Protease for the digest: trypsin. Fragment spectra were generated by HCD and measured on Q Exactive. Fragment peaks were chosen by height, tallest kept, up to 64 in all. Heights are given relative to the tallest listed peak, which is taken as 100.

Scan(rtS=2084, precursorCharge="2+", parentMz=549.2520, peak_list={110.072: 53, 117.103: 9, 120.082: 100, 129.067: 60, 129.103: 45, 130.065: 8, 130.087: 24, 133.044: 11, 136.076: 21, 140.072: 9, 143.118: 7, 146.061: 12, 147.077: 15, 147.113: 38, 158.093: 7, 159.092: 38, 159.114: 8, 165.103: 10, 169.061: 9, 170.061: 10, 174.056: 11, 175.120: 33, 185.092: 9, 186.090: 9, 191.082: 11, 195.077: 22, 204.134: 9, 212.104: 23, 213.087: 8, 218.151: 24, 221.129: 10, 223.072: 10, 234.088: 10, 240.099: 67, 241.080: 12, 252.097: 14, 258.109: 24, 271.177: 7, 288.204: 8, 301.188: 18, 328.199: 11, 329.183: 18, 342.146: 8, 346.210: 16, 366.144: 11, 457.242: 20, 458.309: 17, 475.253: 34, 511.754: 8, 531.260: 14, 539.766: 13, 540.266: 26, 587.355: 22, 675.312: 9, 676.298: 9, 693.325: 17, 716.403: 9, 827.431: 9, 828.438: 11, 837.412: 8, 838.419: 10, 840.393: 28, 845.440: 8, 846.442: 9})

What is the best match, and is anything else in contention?
EQFW(+31.99)EQAK
Probability correct: 90%

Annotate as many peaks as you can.
immonium F (120.082) | b2-H2O (240.099) | y1-H2O (129.103) | y1 (147.113) | immonium W (159.092) | y4 (475.253) | y6 (840.393) | y1-NH3 (130.087) | y2 (218.151) | b2 (258.109) | y4-H2O (457.242) | y3-NH3 (329.183) | y5 (693.325) | y3 (346.210) | y3-H2O (328.199) | int FW(+31.99) (366.144) | y5-NH3 (676.298) | y5-H2O (675.312)